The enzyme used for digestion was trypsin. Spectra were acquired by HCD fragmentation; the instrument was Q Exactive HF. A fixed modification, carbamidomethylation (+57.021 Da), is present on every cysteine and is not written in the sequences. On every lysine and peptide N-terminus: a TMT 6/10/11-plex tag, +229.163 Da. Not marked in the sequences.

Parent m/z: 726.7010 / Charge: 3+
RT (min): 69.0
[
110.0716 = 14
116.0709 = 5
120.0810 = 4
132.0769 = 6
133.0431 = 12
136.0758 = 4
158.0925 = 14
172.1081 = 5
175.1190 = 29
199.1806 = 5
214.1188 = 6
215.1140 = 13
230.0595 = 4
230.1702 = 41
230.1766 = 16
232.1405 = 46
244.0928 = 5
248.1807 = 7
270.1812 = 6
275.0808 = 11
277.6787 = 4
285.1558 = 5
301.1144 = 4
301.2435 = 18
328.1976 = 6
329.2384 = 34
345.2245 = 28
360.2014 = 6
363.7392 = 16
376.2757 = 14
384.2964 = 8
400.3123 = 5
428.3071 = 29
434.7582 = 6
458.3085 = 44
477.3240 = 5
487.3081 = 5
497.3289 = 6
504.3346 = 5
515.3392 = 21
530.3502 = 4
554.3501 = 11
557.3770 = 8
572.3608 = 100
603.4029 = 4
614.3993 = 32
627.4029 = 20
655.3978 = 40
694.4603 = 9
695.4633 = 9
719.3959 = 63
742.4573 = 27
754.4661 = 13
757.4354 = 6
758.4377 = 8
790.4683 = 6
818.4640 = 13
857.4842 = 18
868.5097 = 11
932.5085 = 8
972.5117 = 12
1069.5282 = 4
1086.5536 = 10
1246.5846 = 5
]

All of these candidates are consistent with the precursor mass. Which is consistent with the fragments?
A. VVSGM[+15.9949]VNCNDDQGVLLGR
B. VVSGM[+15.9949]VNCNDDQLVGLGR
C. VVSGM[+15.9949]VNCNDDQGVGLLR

Answer: A
The number of matched b and y ions is 18 for A, 16 for B and 16 for C.

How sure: 99%
Peaks accounted for: y1 = 175.1190, y2 = 232.1405, y3 = 345.2245, y4 = 458.3085, y5 = 557.3770, y6 = 614.3993, y7 = 742.4573, y8 = 857.4842, y9 = 972.5117, y10 = 1086.5536, y11 = 1246.5846, b1 = 329.2384, b2 = 428.3071, b3 = 515.3392, b4 = 572.3608, b5 = 719.3959, b6 = 818.4640, b7 = 932.5085, y1-NH3 = 158.0925, y2-NH3 = 215.1140, y3-NH3 = 328.1976, y10-NH3 = 1069.5282, b3-H2O = 497.3289, b4-H2O = 554.3501, b5-CH4SO = 655.3978, b6-CH4SO = 754.4661, b7-CH4SO = 868.5097, a1 = 301.2435, a2 = 400.3123, a6 = 790.4683, internal VN = 214.1188, internal DQ = 244.0928, internal GVL = 270.1812, internal NC = 275.0808, internal QGV = 285.1558, internal DQG = 301.1144, imm. C(cam) = 133.0431, intact tag = 230.1702